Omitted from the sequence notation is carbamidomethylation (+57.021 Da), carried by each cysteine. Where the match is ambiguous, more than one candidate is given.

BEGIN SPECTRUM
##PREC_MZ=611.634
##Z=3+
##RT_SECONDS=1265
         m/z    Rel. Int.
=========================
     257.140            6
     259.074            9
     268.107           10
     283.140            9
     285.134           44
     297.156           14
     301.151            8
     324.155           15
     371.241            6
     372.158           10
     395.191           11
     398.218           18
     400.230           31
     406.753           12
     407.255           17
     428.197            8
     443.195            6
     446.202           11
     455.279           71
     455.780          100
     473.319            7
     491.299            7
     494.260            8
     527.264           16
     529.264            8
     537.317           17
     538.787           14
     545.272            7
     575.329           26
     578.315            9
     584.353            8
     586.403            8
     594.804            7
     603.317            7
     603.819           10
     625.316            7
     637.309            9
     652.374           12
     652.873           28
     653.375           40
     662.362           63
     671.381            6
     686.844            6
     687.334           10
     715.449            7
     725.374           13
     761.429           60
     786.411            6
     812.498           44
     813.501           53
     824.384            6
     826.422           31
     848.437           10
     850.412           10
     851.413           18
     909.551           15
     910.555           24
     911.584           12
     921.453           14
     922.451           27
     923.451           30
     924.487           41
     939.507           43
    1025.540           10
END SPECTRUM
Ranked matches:
#1 EM(ox)LAVAETWDN(deam)GKPVR	likely
Peak assignments:
mz,ion
259.074,b2-H2O
371.241,y3
372.158,b3-H2O
443.195,b4-H2O
637.309,y11^2
671.381,y6
686.844,y12^2
786.411,y7

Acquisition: organism=Myxococcus xanthus. Recorded for this sample: material: cells; treatment: biotin 100 µM and cephalexin 35 µg/ml; time: 4 h; medium: 1% CTT liquid medium; extract: streptavidin enrichment of biotinylated proteins, on-bead tryptic digest. Proteins were subjected to digestion with trypsin. Instrument: Orbitrap Exploris 480 (fragmentation by HCD).